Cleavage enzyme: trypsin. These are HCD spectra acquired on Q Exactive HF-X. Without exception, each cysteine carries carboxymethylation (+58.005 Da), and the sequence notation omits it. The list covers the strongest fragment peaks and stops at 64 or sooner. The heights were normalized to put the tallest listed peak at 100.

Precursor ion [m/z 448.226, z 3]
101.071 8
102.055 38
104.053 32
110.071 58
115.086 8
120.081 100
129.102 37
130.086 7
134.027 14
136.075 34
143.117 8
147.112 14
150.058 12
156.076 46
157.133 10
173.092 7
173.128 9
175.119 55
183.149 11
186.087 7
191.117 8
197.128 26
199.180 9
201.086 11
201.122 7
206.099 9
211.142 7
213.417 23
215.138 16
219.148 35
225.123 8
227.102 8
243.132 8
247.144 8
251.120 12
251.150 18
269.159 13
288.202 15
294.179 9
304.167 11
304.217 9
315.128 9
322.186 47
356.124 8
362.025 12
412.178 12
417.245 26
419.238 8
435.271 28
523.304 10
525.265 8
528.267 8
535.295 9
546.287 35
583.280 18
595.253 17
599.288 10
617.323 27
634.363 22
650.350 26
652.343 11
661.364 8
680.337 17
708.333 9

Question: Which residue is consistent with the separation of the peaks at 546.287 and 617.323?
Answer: Gap: 71.036 | Match: alanine (A) | Residue mass: 71.037

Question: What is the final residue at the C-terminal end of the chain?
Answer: R, arginine.

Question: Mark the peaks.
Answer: 175.119 y1+ | 102.055 a1+ | 546.287 y4+ | 617.323 y5+ | 417.245 y3+ | 595.253 b5-H2O+ | 708.333 b6-H2O+

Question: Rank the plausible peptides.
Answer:
1) EKPPCLAELER 99%
Likely co-fragmented peptide: ALHLPEPGQEIH, 3+, precursor 447.57. Ions: 156.076 y1+ | 269.159 y2+ | 322.186 b3+ | 435.271 b4+ | 583.280 y5+ | 661.364 b6+ | 680.337 y6+